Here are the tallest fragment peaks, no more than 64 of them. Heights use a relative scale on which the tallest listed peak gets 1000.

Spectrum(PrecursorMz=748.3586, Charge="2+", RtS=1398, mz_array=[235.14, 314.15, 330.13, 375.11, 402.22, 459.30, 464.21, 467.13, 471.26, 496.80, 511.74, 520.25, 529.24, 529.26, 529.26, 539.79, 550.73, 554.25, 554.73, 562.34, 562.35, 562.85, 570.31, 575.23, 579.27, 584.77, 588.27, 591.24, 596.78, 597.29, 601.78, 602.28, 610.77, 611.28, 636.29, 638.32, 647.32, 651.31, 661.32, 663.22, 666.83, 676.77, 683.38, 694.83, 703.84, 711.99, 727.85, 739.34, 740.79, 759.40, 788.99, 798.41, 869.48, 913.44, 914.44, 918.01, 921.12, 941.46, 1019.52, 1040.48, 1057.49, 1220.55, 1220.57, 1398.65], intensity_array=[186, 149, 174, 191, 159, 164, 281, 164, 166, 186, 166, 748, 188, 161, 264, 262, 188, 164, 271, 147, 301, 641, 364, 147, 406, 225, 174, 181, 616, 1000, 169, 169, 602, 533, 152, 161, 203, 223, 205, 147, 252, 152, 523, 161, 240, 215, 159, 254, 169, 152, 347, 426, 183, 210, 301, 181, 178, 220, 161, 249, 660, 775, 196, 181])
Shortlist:
1. GRQDILDDSGYVSA (prob. 0.99)
Monoisotopic mass: 1494.6951 Da
Intensity explained: 35%
From protein: Tubulin polymerization-promoting protein family member 3 (Tppp3, Q9CRB6)
Protein positions: 150-163
Organism: Mus musculus
Stretches of unproven order: G1-I5, S9-G10, V12-S13
Explained peaks: 375.11 = int(DDSG); 520.25 = b10-H2O²⁺; 529.24 = b10²⁺; 570.31 = b5; 601.78 = b11-H2O²⁺; 602.28 = b11-H2O²⁺ isotope; 610.77 = b11²⁺; 651.31 = b12-H2O²⁺; 683.38 = b6; 694.83 = b13-H2O²⁺; 703.84 = b13²⁺; 739.34 = precursor-H2O²⁺; 798.41 = b7; 913.44 = b8; 1040.48 = b10-NH3; 1057.49 = b10; 1220.55 = b11

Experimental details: Sample species: Mus musculus. Sample conditions: material: plasma; extract: endogenous peptide extract. No digest: the peptides were measured without adding a protease. Instrument: timsTOF HT.